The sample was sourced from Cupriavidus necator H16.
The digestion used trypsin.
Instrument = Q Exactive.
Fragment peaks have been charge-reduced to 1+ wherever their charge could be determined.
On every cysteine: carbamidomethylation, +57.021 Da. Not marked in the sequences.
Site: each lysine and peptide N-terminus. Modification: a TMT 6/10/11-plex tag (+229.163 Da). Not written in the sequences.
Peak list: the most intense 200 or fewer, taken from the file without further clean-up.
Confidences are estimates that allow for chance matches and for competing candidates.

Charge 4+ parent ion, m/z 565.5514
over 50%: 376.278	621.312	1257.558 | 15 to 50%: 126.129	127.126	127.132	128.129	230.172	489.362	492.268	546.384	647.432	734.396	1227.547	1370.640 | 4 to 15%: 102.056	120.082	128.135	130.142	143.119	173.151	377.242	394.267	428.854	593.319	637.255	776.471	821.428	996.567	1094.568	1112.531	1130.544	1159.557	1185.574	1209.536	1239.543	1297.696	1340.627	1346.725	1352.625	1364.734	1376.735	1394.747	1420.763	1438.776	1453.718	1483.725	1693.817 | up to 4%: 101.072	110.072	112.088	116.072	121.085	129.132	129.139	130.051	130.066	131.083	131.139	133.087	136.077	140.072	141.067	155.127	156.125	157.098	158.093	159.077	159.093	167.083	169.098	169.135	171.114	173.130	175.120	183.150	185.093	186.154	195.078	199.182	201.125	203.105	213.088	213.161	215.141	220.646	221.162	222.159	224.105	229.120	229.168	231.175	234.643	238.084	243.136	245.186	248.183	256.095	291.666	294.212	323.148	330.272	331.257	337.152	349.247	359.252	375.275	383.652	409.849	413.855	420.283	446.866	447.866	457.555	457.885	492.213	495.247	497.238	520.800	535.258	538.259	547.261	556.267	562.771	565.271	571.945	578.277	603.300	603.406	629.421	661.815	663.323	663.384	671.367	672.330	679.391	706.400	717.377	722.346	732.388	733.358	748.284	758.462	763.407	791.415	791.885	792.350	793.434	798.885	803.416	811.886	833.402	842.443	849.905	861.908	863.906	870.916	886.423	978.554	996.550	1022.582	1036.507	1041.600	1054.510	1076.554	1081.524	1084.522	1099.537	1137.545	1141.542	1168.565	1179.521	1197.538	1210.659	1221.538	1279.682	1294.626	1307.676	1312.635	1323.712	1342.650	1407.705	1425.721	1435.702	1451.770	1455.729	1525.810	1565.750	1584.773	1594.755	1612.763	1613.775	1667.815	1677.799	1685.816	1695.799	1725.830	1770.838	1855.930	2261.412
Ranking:
1. FDELSPSVDLLETGIK and a calcium ion in place of two protons (+37.947 Da), position not fixed by the fragments - highly likely, 90%
From protein: ATP synthase subunit beta (atpD, Q0K5M7)
Location: 123-138
Matched peaks: 102.056 is E immonium; 120.082 is F immonium; 121.085 is F immonium M+1; 126.129 is tag reporter; 127.126 is tag reporter; 127.132 is tag reporter; 128.129 is tag reporter; 128.135 is tag reporter; 129.132 is tag reporter; 129.139 is tag reporter; 130.142 is tag reporter; 131.083 is internal TG-CO; 131.139 is tag reporter; 141.067 is internal TG-H2O; 143.119 is internal GI-CO; 157.098 is internal SP-CO; 159.077 is internal TG; 167.083 is internal SP-H2O; 171.114 is internal GI; 173.130 is internal LS-CO; 185.093 is internal SP; 201.125 is internal LS; 215.141 is internal EL-CO; 230.172 is intact tag; 231.175 is intact tag M+1; 243.136 is internal EL; 245.186 is y2²⁺; 349.247 is a1; 359.252 is y1-NH3; 376.278 is y1; 377.242 is b1; 489.362 is y2; 492.268 is b2; 546.384 is y3; 593.319 is a3; 603.300 is b3-H2O; 621.312 is b3; 629.421 is y4-H2O; 647.432 is y4; 671.367 is y10²⁺; 706.400 is a4; 734.396 is b4; 758.462 is y5-H2O; 763.407 is y12²⁺; 776.471 is y5; 793.434 is a5; 803.416 is b5-H2O; 821.428 is b5; 1239.543 is b9-H2O; 1257.558 is b9; 1323.712 is y10-H2O; 1342.650 is a10; 1352.625 is b10-H2O; 1370.640 is b10; 1420.763 is y11-H2O; 1438.776 is y11; 1455.729 is a11; 1483.725 is b11; 1525.810 is y12; 1584.773 is a12; 1594.755 is b12-H2O; 1612.763 is b12; 1613.775 is b12 M+1; 1695.799 is b13-H2O; 1770.838 is b14